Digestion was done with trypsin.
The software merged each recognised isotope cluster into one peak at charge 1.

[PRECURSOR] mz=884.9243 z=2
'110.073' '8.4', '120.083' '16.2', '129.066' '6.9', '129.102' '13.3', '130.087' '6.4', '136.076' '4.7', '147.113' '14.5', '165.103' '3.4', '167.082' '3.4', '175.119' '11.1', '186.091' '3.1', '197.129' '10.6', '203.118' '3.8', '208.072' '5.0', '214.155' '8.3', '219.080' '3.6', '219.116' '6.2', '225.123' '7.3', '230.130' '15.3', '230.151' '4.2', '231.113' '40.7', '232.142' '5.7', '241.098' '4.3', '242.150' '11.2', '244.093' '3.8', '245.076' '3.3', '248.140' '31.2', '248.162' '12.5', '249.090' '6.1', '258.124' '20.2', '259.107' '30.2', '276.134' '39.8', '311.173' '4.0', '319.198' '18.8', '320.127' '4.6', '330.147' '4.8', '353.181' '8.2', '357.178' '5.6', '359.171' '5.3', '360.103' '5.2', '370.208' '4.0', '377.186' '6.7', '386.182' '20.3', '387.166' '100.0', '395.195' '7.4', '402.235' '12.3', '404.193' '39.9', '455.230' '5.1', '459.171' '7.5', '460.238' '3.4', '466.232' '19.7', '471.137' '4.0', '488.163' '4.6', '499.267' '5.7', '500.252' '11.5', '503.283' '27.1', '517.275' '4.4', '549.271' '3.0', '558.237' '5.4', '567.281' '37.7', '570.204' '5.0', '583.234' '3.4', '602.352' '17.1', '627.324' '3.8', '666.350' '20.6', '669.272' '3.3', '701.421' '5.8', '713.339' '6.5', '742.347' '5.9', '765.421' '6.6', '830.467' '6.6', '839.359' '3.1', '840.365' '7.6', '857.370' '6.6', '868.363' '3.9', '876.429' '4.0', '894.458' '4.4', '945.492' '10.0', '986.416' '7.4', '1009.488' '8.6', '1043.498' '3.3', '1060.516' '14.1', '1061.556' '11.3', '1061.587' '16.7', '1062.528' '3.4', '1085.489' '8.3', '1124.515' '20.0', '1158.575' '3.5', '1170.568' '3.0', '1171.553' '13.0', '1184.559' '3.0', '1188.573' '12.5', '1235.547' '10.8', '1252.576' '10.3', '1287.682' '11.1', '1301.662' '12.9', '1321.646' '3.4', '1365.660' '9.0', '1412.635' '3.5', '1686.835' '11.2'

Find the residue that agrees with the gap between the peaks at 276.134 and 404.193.
The match is glutamine (Q): gap 128.059, residue mass 128.059.

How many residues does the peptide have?
Residues: 15.

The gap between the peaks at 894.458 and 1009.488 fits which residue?
The observed gap, 115.030, agrees with the residue mass of aspartate (D), 115.027.

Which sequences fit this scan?
QFQLQDDEVVTM[Oxidation]ATK
Assignment confidence: 0.99

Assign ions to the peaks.
147.11: y1, 248.16: y2, 319.20: y3, 466.23: y4, 567.28: y5, 666.35: y6, 765.42: y7, 894.46: y8, 1009.49: y9, 1124.52: y10, 1252.58: y11, 1365.66: y12, 276.13: b2, 404.19: b3, 517.28: b4, 129.10: y1-H2O, 130.09: y1-NH3, 230.15: y2-H2O, 402.24: y4-CH4SO, 503.28: y5-CH4SO, 549.27: y5-H2O, 602.35: y6-CH4SO, 701.42: y7-CH4SO, 830.47: y8-CH4SO, 945.49: y9-CH4SO, 1060.52: y10-CH4SO, 1188.57: y11-CH4SO, 1235.55: y11-NH3, 1301.66: y12-CH4SO, 258.12: b2-H2O, 259.11: b2-NH3, 386.18: b3-H2O, 387.17: b3-NH3, 499.27: b4-H2O, 500.25: b4-NH3, 627.32: b5-H2O, 742.35: b6-H2O, 986.42: b8-H2O, 1085.49: b9-H2O, 1184.56: b10-H2O, 248.14: a2, 214.16: internal QL-CO, 219.08: internal M[Oxidation]A, 242.15: internal QL, 244.09: internal QD, 245.08: internal DE, 249.09: internal TM[Oxidation], 320.13: internal TM[Oxidation]A, 357.18: internal LQD, 360.10: internal DDE, 370.21: internal QLQ, 459.17: internal DDEV, 488.16: internal QDDE, 120.08: Imm-F

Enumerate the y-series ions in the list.
y1, y2, y3, y4, y5, y6, y7, y8, y9, y10, y11 and y12.